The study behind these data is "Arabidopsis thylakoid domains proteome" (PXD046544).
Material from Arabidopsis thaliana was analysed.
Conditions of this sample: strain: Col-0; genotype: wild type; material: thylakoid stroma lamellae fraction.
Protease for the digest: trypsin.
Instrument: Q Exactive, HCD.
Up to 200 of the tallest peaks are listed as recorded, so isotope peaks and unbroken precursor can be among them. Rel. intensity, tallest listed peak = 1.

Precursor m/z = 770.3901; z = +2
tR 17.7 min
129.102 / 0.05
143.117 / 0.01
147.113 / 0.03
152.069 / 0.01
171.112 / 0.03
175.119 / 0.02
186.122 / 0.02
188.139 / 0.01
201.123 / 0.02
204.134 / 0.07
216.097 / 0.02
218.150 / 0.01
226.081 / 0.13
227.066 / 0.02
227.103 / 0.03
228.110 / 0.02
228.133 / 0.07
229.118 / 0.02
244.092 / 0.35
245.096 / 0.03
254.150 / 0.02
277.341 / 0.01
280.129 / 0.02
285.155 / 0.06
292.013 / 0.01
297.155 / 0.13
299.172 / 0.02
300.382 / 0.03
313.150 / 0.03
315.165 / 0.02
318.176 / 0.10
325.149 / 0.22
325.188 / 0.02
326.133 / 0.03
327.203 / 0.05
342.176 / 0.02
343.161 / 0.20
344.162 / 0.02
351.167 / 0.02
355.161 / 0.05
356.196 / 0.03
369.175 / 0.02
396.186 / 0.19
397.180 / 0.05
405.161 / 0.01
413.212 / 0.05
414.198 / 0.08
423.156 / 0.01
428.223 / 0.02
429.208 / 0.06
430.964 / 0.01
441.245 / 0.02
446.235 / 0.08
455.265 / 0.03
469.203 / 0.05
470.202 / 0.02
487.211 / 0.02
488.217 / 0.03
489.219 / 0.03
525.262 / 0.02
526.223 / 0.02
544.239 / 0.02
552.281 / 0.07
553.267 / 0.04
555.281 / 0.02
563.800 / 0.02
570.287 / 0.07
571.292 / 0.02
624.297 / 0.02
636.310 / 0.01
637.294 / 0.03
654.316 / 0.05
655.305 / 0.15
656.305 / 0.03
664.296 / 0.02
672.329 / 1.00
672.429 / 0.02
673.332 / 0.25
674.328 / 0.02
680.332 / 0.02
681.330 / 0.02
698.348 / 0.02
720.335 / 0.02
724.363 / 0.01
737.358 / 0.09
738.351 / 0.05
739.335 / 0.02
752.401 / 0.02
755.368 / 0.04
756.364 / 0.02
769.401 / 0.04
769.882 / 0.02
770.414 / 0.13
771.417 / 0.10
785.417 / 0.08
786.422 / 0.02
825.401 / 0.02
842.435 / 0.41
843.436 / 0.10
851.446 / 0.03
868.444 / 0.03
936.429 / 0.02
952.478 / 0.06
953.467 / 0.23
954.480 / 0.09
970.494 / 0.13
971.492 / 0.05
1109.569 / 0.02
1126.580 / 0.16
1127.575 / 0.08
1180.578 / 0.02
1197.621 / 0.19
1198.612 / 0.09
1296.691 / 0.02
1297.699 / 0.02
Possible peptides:
#1 ENVAK[Formyl]QGLPEQNGK, very likely, 90%
Mass error: -2.1 ppm
Share of listed intensity explained: 79%
Bond coverage: 11 of 13
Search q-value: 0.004
Measured neutral mass: 1538.766 Da
Order taken from the database: E1-N2, P9-E10
Marked peaks:
y1 +K	147.11
y2 +G	204.13
y3 +N	318.18
y4 +Q	446.24
y6 +PE	672.33
y7 +L	785.42
y8 +G	842.44
y9 +Q	970.49
y10 +K[Formyl]	1126.58
y10^2	563.80
y11 +A	1197.62
y12 +V	1296.69
b2 +EN	244.09
b3 +V	343.16
b4 +A	414.20
b5 +K[Formyl]	570.29
b6 +Q	698.35
b7 +G	755.37
b8 +L	868.44
y1-H2O	129.10
y2-H2O	186.12
y4-H2O	428.22
y4-NH3	429.21
y6-H2O	654.32
y6-NH3	655.31
y8-NH3	825.40
y8-NH3^2	413.21
y9-H2O	952.48
y9-NH3	953.47
y10-NH3	1109.57
y10-NH3^2	555.28
b2-H2O	226.08
b2-NH3	227.07
b3-H2O	325.15
b3-NH3	326.13
b4-H2O	396.19
b5-H2O	552.28
b5-NH3	553.27
b6-H2O	680.33
b7-H2O	737.36
a2	216.10
a3	315.17
internal VA-CO	143.12
internal VA	171.11
internal PE	227.10
internal AK[Formyl]	228.13
internal K[Formyl]Q	285.16
internal QGL	299.17
internal VAK[Formyl]	327.20
internal K[Formyl]QG	342.18
internal PEQ	355.16
internal NVAK[Formyl]	441.25
internal PEQN	469.20
internal PEQNG	526.22
b2 13C	245.10
b3 13C	344.16
b5 13C	571.29
y6-NH3 13C	656.31
y6 13C	673.33
y7 13C	786.42
y8 13C	843.44
y9 13C	971.49
y10 13C	1127.58
y12 13C	1297.70